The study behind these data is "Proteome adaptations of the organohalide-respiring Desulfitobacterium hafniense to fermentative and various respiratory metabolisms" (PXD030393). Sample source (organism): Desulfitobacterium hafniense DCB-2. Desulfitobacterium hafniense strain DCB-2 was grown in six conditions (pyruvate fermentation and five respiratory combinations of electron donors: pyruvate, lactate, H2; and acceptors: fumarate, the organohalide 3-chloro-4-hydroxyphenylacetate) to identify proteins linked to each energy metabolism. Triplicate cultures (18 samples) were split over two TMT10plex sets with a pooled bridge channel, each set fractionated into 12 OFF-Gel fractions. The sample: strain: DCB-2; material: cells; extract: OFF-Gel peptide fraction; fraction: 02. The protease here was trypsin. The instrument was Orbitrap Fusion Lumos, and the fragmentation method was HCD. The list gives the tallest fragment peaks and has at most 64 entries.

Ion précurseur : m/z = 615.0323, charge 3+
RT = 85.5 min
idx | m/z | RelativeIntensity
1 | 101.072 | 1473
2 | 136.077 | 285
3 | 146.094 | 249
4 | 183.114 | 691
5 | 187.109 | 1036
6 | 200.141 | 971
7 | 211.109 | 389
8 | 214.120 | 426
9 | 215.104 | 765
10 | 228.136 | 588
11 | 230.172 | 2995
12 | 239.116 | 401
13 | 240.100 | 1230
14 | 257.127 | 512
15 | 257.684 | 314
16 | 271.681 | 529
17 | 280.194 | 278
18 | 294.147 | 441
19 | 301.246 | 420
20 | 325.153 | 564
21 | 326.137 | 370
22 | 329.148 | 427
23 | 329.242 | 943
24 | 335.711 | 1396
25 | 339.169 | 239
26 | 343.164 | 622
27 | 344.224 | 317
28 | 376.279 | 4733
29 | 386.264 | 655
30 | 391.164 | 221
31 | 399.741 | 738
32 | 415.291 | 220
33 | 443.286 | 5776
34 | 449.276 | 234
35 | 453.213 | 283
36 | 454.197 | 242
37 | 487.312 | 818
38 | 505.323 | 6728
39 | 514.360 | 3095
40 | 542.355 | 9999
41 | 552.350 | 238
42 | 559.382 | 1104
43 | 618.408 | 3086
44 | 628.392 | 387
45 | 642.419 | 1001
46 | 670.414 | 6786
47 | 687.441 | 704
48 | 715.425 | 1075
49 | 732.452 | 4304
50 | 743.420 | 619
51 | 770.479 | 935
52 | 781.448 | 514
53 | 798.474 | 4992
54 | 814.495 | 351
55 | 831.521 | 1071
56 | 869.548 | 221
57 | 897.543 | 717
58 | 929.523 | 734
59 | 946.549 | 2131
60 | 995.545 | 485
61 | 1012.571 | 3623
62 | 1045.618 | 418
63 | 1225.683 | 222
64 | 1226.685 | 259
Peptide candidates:
- [TMT6plex]-VGGVQQVDVNLEK[TMT6plex] (prob. 99%)
PTMs: a TMT 6/10/11-plex tag on the N-terminus and a TMT 6/10/11-plex tag on K13 | Calculated monoisotopic mass: 1842.0617 Da | Backbone bonds with an ion: 12 of 12 | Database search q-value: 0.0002 | Protein: Copper ion binding protein (Dhaf_3726, B8FRI2) | Residues: 26-38 | Species: Desulfitobacterium hafniense | Measured neutral mass: 1842.075 Da
Marked peaks: 542.355 b4, 670.414 b5, 505.323 y2, 443.286 b3, 798.474 b6, 376.279 y1, 732.452 y4, 1012.571 b8, 514.360 a4, 618.408 y3, 230.172 cleaved tag, 946.549 y6, 101.072 Q immonium, 715.425 y4-NH3, 831.521 y5, 187.109 internal-VD-CO, 642.419 a5, 200.141 internal-VQ-CO, 329.242 b1, 770.479 a6, 487.312 y2-H2O, 215.104 internal-VD, 929.523 y6-NH3, 897.543 b7, 386.264 b2, 343.164 internal-QVD, 228.136 internal-VQ, 781.448 b6-NH3, 257.127 internal-QQ, 995.545 b8-NH3, 329.148 internal-DVN, 214.120 internal-VN, 301.246 a1, 1045.618 y7, 814.495 y5-NH3, 1226.685 b10 isotope, 1225.683 b10, 869.548 a7, 415.291 a3